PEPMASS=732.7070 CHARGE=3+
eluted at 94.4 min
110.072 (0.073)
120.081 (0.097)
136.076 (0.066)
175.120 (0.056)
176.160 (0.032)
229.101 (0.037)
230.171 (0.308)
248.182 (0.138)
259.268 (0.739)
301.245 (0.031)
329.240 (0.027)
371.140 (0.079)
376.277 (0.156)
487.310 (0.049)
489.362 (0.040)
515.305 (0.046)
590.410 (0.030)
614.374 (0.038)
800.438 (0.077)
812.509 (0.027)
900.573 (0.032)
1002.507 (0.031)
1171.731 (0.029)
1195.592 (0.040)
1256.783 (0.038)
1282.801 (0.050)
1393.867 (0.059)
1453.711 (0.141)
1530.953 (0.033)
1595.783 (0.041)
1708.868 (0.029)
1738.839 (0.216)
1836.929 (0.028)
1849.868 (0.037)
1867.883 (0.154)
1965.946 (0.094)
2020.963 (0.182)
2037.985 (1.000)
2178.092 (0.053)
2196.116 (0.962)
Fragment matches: none
Top candidate: unassigned
Measured neutral mass: 2195.099 Da

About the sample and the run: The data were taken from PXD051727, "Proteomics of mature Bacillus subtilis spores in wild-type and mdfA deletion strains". The sample originates from Bacillus subtilis PY79. Spores lysed in 8 M urea, reduced with TCEP, alkylated with chloroacetamide, digested with LysC and trypsin, C18 desalted, TMT10plex labelled, high-pH reversed-phase fractionated into 8 fractions; nano-UPLC C18 with Orbitrap Fusion Lumos HCD data-dependent acquisition. Sample conditions: strain: PY79; material: mature spores; extract: high pH reversed-phase peptide fraction; fraction: 6. Digestion: trypsin.